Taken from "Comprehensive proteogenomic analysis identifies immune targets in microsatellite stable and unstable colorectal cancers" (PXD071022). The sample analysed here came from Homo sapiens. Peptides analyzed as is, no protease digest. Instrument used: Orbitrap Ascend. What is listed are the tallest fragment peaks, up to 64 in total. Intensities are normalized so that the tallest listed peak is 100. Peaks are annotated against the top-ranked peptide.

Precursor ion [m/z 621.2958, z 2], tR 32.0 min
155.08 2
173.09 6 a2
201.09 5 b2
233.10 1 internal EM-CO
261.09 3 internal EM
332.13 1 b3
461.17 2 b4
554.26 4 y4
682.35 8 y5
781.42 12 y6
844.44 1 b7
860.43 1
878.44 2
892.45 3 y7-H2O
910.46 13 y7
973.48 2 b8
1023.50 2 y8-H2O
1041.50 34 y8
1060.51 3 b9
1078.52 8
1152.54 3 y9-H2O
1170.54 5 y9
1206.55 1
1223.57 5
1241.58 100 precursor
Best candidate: AEMEVKRESY - high, 99%
PTMs: none
Calculated monoisotopic mass: 1240.5758 Da
Mass error: +1.0 ppm
Intensity explained: 92%
Backbone bonds with an ion: 9 of 9
From protein: UBX domain-containing protein 4 (UBXN4, Q92575)
Residues: 303-312
Protein's organism: Homo sapiens
Neutral mass: 1240.577 Da